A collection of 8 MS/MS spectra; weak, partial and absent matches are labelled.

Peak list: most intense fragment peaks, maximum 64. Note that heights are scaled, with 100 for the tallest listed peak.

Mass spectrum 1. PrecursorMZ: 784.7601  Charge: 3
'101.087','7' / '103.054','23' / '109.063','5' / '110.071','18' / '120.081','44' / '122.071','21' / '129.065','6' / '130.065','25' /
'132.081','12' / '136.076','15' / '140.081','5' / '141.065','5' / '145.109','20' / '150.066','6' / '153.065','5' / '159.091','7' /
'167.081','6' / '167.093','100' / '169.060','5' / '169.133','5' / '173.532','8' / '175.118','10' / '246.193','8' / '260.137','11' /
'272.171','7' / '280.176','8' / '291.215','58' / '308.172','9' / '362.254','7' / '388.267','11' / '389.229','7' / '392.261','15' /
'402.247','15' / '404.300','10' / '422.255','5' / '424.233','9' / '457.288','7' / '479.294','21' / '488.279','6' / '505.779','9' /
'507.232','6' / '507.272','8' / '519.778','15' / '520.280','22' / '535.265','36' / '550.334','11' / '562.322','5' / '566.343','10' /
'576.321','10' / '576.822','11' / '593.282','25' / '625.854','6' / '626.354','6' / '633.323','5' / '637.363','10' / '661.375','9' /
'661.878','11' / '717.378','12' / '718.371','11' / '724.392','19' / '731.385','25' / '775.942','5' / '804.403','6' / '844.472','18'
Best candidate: [iTRAQ4plex]-DFQPVLH[Carbamidomethyl]LVALNSPLSGGMR (confidence 0.90)
Fragment ions:
175.118: y1
507.232: y5
717.378: y7
804.403: y8
260.137: b1
535.265: b3
731.385: b5
844.472: b6
519.778: b7++
576.321: b8++
625.854: b9++
661.375: b10++
507.272: a3
110.071: immonium H
120.081: immonium F
145.109: intact tag
576.822: b8++ M+1
626.354: b9++ M+1
661.878: b10++ M+1

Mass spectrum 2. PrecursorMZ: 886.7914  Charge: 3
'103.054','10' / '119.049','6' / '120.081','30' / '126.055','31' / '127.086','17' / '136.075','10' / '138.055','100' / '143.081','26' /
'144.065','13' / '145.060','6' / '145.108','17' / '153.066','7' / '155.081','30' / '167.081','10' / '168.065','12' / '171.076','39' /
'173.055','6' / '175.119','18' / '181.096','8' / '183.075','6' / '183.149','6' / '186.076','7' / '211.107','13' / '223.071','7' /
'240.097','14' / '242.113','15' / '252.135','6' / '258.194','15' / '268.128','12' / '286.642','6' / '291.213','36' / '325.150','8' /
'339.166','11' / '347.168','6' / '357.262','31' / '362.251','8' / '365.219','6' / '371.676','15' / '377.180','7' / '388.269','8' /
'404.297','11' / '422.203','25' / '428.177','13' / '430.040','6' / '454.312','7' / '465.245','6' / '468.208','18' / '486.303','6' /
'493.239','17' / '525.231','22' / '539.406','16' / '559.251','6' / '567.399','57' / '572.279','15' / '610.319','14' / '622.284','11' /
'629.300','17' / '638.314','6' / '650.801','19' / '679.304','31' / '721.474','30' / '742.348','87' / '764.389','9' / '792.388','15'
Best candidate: [iTRAQ4plex]-IVPLPGPP[Oxidation]GAEGLPGSP[Oxidation]GFP[Oxidation]GPQGDR (confidence 0.15); [iTRAQ4plex]-IVPLPGPP[Oxidation]GAEGLP[Oxidation]GSPGFP[Oxidation]GPQGDR (confidence 0.15)
Same sequence; the site is what is uncertain.
Fragment ions (first sequence):
175.119: y1
347.168: y3
572.279: y5
286.642: y5++
629.300: y6
742.348: y7
371.676: y7++
650.801: y13++
258.194: b1
357.262: b2
454.312: b3
567.399: b4
721.474: b6
539.406: a4
242.113: internal P[Oxidation]GA
252.135: internal PGP
268.128: internal GPP[Oxidation]
325.150: internal GPP[Oxidation]G
339.166: internal PP[Oxidation]GA
365.219: internal PLPG
422.203: internal PGPP[Oxidation]G
428.177: internal P[Oxidation]GAEG
468.208: internal PP[Oxidation]GAE
493.239: internal PGPP[Oxidation]GA
525.231: internal PP[Oxidation]GAEG
559.251: internal PGSP[Oxidation]GF
120.081: immonium F
145.108: intact tag

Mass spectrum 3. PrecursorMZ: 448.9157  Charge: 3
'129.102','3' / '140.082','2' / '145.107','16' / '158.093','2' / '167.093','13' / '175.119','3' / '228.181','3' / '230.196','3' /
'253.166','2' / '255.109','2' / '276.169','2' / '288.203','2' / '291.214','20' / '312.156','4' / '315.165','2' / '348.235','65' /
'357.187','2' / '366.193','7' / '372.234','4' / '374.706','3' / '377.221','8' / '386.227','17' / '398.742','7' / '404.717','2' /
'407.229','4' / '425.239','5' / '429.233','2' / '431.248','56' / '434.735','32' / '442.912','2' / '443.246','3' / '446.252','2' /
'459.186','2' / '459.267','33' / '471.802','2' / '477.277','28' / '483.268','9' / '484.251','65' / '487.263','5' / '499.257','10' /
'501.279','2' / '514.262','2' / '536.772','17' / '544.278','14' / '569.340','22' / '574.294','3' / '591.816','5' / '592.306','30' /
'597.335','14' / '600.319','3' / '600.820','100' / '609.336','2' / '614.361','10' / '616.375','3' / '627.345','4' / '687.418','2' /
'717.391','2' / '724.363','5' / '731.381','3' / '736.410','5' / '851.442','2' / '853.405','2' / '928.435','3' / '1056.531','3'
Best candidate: [iTRAQ4plex]-LD[Dehydrated]ELRDEGK[iTRAQ4plex] (confidence 0.50); [iTRAQ4plex]-LDE[Dehydrated]LRDEGK[iTRAQ4plex] (confidence 0.35)
Same sequence; the site is what is uncertain.
Fragment ions (first sequence):
291.214: y1
348.235: y2
477.277: y3
592.306: y4
374.706: y5++
431.248: y6++
544.278: y8++
484.251: b3
597.335: b4
377.221: b5++
434.735: b6++
499.257: b7++
459.267: y3-H2O
574.294: y4-H2O
731.381: y5-NH3
366.193: y5-NH3++
736.410: b5-NH3
851.442: b6-NH3
230.196: a1
569.340: a4
442.912: parent-H2O+++
514.262: internal ELRD
145.107: intact tag
443.246: parent-H2O+++ M+1

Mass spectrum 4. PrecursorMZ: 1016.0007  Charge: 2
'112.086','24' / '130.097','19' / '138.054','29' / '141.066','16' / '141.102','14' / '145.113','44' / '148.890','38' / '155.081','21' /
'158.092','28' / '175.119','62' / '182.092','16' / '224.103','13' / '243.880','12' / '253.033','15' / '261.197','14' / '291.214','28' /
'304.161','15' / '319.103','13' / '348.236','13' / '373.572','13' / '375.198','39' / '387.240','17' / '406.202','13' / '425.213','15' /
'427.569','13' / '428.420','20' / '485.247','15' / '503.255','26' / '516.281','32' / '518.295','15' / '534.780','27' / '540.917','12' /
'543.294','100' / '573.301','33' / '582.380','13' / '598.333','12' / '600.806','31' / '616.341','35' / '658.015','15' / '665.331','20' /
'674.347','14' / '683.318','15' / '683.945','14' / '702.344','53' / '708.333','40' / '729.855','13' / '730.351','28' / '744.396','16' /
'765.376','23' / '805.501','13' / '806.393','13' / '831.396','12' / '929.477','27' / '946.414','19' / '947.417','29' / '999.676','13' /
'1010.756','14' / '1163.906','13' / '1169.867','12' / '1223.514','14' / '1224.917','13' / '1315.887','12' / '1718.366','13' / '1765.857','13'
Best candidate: [iTRAQ4plex]-LEE[Carbamidomethyl]EEDRGQQLQAER (confidence 0.50); [iTRAQ4plex]-LEEE[Carbamidomethyl]EDRGQQLQAER (confidence 0.20); [iTRAQ4plex]-LE[Carbamidomethyl]EEEDRGQQLQAER (confidence 0.05)
Same sequence; the site is what is uncertain.
Fragment ions (first sequence):
175.119: y1
304.161: y2
375.198: y3
503.255: y4
616.341: y5
744.396: y6
929.477: y8
543.294: y9++
600.806: y10++
665.331: y11++
729.855: y12++
387.240: b2
573.301: b3
702.344: b4
831.396: b5
946.414: b6
708.333: b10++
158.092: y1-NH3
485.247: y4-H2O
598.333: y5-H2O
534.780: y9-NH3++
674.347: a4
112.086: immonium R-NH3

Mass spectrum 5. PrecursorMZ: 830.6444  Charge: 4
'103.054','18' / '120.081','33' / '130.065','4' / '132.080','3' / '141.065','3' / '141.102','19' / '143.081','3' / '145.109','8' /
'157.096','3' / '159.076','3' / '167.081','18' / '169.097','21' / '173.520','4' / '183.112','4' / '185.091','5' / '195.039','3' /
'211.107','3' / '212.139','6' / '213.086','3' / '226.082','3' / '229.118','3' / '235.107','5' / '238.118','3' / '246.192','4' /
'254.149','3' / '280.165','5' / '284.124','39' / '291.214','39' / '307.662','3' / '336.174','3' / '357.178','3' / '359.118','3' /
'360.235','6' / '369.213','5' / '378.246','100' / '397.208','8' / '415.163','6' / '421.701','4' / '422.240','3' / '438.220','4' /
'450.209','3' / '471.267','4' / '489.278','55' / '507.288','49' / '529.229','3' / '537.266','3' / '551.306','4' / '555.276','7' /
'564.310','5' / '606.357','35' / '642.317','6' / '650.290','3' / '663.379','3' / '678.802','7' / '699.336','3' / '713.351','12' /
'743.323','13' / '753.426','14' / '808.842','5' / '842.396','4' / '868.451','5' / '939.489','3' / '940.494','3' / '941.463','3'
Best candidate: [iTRAQ4plex]-SHC[Carbamidomethyl]IAEVE[Carbamidomethyl]NDEMPADLPSLAADFVESK[iTRAQ4plex] (confidence 0.35); [iTRAQ4plex]-SHC[Carbamidomethyl]IAEVENDE[Carbamidomethyl]MPADLPSLAADFVESK[iTRAQ4plex] (confidence 0.25); [iTRAQ4plex]-SHC[Carbamidomethyl]IAEVEND[Carbamidomethyl]EMPADLPSLAADFVESK[iTRAQ4plex] (confidence 0.10)
Same sequence; the site is what is uncertain.
Fragment ions (first sequence):
291.214: y1
378.246: y2
507.288: y3
254.149: y3++
606.357: y4
753.426: y5
868.451: y6
939.489: y7
529.229: b3
642.317: b4
713.351: b5
357.178: b5++
842.396: b6
421.701: b6++
941.463: b7
678.802: b10++
743.323: b11++
808.842: b12++
360.235: y2-H2O
489.278: y3-H2O
141.102: internal PA-CO
143.081: internal AA
157.096: internal PS-CO
167.081: internal PS-H2O
169.097: internal PA
185.091: internal PS
211.107: internal EV-H2O
229.118: internal EV
284.124: internal PAD
359.118: internal NDE
369.213: internal PSLA
397.208: internal PADL
415.163: internal MPAD
555.276: internal PSLAAD
120.081: immonium F
145.109: intact tag

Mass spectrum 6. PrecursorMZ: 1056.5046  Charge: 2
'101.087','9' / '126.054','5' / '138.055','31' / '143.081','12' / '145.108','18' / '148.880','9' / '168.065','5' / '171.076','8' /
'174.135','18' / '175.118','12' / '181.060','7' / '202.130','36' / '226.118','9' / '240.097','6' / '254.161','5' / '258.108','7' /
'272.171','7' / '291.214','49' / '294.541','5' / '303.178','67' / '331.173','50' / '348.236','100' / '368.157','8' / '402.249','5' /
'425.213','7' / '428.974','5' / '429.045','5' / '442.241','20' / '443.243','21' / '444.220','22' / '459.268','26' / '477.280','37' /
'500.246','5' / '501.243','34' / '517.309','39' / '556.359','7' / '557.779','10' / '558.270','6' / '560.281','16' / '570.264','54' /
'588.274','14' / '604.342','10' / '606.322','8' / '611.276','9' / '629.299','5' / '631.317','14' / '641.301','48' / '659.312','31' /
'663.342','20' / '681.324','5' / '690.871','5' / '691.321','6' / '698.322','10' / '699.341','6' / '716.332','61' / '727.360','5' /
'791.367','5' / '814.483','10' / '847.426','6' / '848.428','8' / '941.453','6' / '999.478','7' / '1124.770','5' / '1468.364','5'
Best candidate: [iTRAQ4plex]-GEP[Oxidation]GSAGPQGPP[Oxidation]GPSGEEGK[iTRAQ4plex] (confidence 0.70)
Fragment ions:
291.214: y1
348.236: y2
477.280: y3
606.322: y4
663.342: y5
847.426: y7
557.779: y10++
727.360: y14++
202.130: b1
331.173: b2
444.220: b3
501.243: b4
588.274: b5
659.312: b6
716.332: b7
459.268: y3-H2O
999.478: y9-H2O
570.264: b5-H2O
641.301: b6-H2O
698.322: b7-H2O
174.135: a1
303.178: a2
560.281: a5
631.317: a6
143.081: internal P[Oxidation]G-CO
171.076: internal P[Oxidation]G
226.118: internal PQ
240.097: internal P[Oxidation]GS-H2O
258.108: internal P[Oxidation]GS
145.108: intact tag

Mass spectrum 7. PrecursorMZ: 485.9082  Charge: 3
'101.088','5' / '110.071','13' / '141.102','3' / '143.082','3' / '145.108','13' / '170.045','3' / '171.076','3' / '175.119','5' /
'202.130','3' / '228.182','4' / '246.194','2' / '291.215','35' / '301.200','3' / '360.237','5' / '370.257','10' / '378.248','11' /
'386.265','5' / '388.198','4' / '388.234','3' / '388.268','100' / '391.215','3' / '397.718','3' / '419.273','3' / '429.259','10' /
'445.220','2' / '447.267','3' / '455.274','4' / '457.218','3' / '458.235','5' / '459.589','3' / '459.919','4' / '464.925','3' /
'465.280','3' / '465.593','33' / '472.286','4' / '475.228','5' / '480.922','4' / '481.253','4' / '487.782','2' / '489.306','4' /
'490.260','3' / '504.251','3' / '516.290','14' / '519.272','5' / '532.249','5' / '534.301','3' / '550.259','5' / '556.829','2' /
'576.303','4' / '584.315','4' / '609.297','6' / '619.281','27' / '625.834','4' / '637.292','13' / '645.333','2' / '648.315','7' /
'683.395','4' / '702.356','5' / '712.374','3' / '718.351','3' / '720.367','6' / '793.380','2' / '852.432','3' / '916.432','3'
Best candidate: [iTRAQ4plex]-SSSSGSVGES[Dehydrated]SSK[iTRAQ4plex] (confidence 0.40); [iTRAQ4plex]-SSSSGSVGESS[Dehydrated]SK[iTRAQ4plex] (confidence 0.30); [iTRAQ4plex]-SSSSGSVGESSS[Dehydrated]K[iTRAQ4plex] (confidence 0.10); [iTRAQ4plex]-SSSSGSVGE[Dehydrated]SSSK[iTRAQ4plex] (confidence 0.10)
Same sequence; the site is what is uncertain.
Fragment ions (first sequence):
291.215: y1
378.248: y2
465.280: y3
534.301: y4
720.367: y6
550.259: b5
637.292: b6
793.380: b8
360.237: y2-H2O
447.267: y3-H2O
516.290: y4-H2O
645.333: y5-H2O
702.356: y6-H2O
445.220: y8-NH3++
388.198: b3-H2O
475.228: b4-H2O
532.249: b5-H2O
619.281: b6-H2O
718.351: b7-H2O
609.297: a6
145.108: intact tag

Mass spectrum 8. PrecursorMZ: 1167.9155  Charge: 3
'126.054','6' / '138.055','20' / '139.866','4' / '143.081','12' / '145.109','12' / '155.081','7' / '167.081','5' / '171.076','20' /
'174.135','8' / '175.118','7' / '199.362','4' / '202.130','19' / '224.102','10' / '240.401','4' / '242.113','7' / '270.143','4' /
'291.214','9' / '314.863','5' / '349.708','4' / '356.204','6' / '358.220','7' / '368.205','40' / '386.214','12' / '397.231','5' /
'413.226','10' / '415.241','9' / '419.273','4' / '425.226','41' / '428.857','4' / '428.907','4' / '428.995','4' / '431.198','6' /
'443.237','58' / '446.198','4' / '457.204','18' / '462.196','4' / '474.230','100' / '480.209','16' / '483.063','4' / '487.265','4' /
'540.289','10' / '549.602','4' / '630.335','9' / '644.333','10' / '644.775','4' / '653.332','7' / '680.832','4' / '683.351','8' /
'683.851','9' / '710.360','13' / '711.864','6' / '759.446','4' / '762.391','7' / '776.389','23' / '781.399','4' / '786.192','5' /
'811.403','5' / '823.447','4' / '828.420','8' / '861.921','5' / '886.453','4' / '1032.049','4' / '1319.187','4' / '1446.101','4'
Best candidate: [iTRAQ4plex]-GPSGPP[Oxidation]GPDGNK[iTRAQ4plex]GEP[Oxidation]GVVGAVGTAGPSGPSGLP[Oxidation]GER (confidence 0.35)
Fragment ions:
175.118: y1
474.230: y4
644.333: y6
828.420: y8
202.130: b1
386.214: b3
443.237: b4
540.289: b5
653.332: b6
710.360: b7
683.351: b12++
711.864: b13++
776.389: b14++
457.204: y4-NH3
368.205: b3-H2O
425.226: b4-H2O
174.135: a1
358.220: a3
415.241: a4
143.081: internal P[Oxidation]G-CO
155.081: internal GP
171.076: internal P[Oxidation]G
224.102: internal PSG-H2O
242.113: internal PSG
270.143: internal P[Oxidation]GV
480.209: internal PP[Oxidation]GPD
145.109: intact tag
683.851: b12++ M+1

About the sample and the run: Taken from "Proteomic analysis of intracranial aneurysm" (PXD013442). The sample was taken from Homo sapiens. Conditions of this sample: material: brain vessel tissue; groups in itraq mix: control and three intracranial aneurysm subgroups (pooled). Digestion: trypsin. Acquisition details: instrument LTQ Orbitrap, fragmentation HCD.